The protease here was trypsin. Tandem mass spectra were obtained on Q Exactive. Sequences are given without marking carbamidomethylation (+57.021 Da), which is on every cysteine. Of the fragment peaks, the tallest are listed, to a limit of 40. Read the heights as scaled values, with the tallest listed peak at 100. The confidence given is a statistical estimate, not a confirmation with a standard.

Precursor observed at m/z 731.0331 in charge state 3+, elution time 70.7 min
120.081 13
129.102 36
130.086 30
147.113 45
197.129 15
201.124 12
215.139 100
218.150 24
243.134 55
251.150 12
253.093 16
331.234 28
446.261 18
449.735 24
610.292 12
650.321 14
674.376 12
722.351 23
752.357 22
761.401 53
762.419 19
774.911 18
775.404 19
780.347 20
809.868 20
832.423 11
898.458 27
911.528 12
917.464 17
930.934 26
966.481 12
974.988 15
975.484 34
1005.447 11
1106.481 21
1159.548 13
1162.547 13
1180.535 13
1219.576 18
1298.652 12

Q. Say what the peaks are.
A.
y1 +K	147.113
y2 +A	218.150
y3 +L	331.234
y4 +D	446.261
y6 +LD	674.376
y7 +S	761.401
y8 +H	898.458
y8 2+	449.735
y12	1298.652
y14 2+ +HL	774.911
y15 2+ +D	832.423
y17 2+ +GL	917.464
y18 2+ +D	974.988
y18 3+	650.321
b2 +LE	243.134
b7	780.347
b11	1180.535
b17 2+	930.934
y1-H2O	129.102
y1-NH3	130.086
y2-NH3	201.124
y18-NH3 2+	966.481
b11-H2O	1162.547
a2	215.139
a7	752.357
HL internal	251.150
DH internal	253.093
y14 2+ M+1	775.404
y18 2+ M+1	975.484

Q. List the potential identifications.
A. {"LEDGLDHLEGTLHSLDDLAK": "99%"}